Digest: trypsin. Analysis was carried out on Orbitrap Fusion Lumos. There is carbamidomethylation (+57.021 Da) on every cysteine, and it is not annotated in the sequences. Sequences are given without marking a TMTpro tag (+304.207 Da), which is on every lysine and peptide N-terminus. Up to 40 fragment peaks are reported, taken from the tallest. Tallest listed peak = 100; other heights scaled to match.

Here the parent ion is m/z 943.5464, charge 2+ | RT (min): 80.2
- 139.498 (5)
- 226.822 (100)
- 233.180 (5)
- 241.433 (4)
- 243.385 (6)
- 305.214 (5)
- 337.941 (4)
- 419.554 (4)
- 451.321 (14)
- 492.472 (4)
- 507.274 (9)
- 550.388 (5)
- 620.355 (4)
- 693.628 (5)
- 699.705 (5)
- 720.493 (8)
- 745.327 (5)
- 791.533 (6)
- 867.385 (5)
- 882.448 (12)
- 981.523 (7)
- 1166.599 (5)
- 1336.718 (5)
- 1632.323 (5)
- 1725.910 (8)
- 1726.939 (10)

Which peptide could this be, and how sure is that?
SDLFN(deam)VNAGIVK (high)

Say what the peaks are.
| m/z | ion |
|---|---|
| 305.214 | tag ion |
| 451.321 | y1+ |
| 507.274 | b2+ |
| 550.388 | y2+ |
| 620.355 | b3+ |
| 720.493 | y4+ |
| 791.533 | y5+ |
| 882.448 | b5+ |
| 981.523 | b6+ |
| 1166.599 | b8+ |
| 1336.718 | b10+ |

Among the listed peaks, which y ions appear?
y1, y2, y4 and y5.